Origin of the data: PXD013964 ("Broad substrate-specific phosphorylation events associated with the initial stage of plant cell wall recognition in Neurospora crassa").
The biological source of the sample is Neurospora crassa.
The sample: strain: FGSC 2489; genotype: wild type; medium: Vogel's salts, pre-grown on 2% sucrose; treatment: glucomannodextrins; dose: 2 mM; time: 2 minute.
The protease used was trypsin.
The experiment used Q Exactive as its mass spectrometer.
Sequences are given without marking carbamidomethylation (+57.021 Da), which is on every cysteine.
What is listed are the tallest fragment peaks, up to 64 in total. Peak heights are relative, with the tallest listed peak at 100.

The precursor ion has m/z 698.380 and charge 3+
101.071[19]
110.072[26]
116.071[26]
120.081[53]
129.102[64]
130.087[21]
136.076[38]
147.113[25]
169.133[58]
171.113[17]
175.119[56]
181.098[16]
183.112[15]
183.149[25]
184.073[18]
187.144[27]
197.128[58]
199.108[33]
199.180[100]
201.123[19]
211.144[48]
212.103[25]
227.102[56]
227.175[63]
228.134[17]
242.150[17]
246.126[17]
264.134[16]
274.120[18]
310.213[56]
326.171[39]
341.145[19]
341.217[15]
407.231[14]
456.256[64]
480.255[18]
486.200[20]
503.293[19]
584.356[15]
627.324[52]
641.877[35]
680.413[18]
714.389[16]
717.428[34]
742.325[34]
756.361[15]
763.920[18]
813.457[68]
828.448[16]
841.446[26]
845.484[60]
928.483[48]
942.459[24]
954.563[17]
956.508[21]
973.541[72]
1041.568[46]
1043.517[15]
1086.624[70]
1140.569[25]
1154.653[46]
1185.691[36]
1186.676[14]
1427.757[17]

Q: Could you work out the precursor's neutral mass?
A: That works out to 2092.118 Da: (m/z − 1.00728) × 3.

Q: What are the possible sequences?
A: ILNPEVCILLDAGTKPSPR
Probability correct: 90%

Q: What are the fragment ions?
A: 175.12: y(1)+, 456.26: y(4)+, 584.36: y(5)+, 813.46: y(8)+, 407.23: y(8)++, 928.48: y(9)+, 1041.57: y(10)+, 1154.65: y(11)+, 1427.76: y(13)+, 714.39: y(13)++, 763.92: y(14)++, 828.45: y(15)++, 227.18: b(2)+, 341.22: b(3)+, 199.18: a(2)+, 326.17: int PEV, 341.15: int NPE, 486.20: int PEVC

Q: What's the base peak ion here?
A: The m/z 199.180 peak is a(2)+, meaning the first 2 residues (IL), charge 1+, minus CO.

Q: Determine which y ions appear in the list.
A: y1, y4, y5, y8, y9, y10, y11, y13, y14 and y15.